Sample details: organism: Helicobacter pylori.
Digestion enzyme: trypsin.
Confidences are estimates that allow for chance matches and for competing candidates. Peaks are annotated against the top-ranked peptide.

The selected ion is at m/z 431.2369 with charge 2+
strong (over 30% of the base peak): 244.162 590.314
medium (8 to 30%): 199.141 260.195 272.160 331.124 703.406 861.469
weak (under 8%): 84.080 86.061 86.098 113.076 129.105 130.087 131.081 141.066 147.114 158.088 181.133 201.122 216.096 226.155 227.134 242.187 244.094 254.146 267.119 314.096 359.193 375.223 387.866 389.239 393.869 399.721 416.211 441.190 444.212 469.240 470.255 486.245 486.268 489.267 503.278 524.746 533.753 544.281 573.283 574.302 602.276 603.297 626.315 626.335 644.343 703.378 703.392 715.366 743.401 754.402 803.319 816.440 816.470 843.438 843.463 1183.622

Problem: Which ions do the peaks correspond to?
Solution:
- 147.114: y1+
- 260.195: y2+
- 375.223: y3+
- 503.278: y4+
- 590.314: y5+
- 703.392: y6+
- 272.160: b2+
- 359.193: b3+
- 602.276: b5+
- 715.366: b6+
- 130.087: y1-NH3+
- 242.187: y2-H2O+
- 573.283: y5-NH3+
- 254.146: b2-H2O+
- 469.240: b4-H2O+
- 131.081: a1+
- 244.162: a2+
- 861.469: precursor+
- 201.122: int. LS
- 216.096: int. SQ
- 244.094: int. QD
- 331.124: int. SQD
- 444.212: int. LSQD
- 84.080: K-NH3 immonium
- 86.098: L/I immonium

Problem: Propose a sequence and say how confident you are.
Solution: [+57.0215]-TLSQDLK
Posterior probability: 85%
Not ruled out: something unlisted (confidence 15%)

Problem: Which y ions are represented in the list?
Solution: y1, y2, y3, y4, y5 and y6.